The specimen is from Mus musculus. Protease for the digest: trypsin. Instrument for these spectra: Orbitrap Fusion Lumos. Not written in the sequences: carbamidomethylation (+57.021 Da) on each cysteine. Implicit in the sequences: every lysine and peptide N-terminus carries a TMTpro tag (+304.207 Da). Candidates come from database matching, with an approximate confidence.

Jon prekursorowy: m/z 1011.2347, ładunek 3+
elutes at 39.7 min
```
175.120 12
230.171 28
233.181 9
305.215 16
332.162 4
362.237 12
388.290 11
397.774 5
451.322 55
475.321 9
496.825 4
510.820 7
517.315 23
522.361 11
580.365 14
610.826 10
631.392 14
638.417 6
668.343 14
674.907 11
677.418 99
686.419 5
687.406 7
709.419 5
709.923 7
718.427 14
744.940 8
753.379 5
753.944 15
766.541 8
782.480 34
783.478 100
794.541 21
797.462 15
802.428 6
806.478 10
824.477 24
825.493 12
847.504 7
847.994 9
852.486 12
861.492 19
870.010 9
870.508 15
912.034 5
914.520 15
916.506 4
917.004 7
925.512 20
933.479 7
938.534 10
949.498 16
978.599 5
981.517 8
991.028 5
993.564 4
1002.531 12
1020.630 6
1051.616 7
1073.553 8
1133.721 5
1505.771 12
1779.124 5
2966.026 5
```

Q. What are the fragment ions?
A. {"y1 +K": 451.322, "y2 +E": 580.365, "y3 +P": 677.418, "y4 +F": 824.477, "y5 +N": 938.534, "y6 +L": 1051.616, "b1 +G": 362.237, "b2 +K": 794.541, "b2^2+": 397.774, "b4 +PE": 1020.630, "b4^2+": 510.820, "b5 +L": 1133.721, "b6^2+ +Q": 631.392, "b7^2+ +S": 674.907, "b8^2+ +S": 718.427, "b9^2+ +A": 753.944, "b10^2+ +S": 797.462, "b11^2+ +Q": 861.492, "b12^2+ +Q": 925.512, "y4-H2O": 806.478, "b8-H2O^2+": 709.419, "b9-H2O^2+": 744.940, "b11-H2O^2+": 852.486, "b12-H2O^2+": 916.506, "b12-NH3^2+": 917.004, "a2": 766.541, "intact tag": 305.215, "b8-H2O^2+ isotope": 709.923}

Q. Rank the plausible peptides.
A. GKPELQSSASQQMLNFPEK (0.99)

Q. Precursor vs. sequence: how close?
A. The m/z calculates to 1011.2283, so the error is +6.4 ppm.